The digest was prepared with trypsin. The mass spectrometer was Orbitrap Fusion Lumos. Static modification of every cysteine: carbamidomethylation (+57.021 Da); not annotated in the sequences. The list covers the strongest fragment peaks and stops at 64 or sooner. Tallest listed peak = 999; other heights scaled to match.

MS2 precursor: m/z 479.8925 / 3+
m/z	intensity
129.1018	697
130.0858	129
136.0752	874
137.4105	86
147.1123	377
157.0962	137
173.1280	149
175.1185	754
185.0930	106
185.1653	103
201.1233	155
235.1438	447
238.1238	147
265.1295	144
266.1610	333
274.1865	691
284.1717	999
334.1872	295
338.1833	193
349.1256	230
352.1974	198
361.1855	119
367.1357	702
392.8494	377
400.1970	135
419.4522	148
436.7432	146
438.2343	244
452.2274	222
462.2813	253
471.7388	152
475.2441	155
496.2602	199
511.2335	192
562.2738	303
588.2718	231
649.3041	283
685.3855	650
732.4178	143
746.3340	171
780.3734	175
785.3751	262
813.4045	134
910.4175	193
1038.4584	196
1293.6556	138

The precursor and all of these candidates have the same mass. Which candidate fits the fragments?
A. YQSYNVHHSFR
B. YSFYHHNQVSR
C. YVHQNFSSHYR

YVHQNFSSHYR, option C. Matched b and y ions per candidate: 1 for A, 1 for B and 9 for C.

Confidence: 99%
Peak labels:
ion	m/z
Y immonium	136.08
y1	175.12
a2	235.14
y4	562.27
y5	649.30
y9++	588.27
y7	910.42
y2	338.18
b4-NH3	511.23
y3	475.24
y3++	238.12
b3	400.20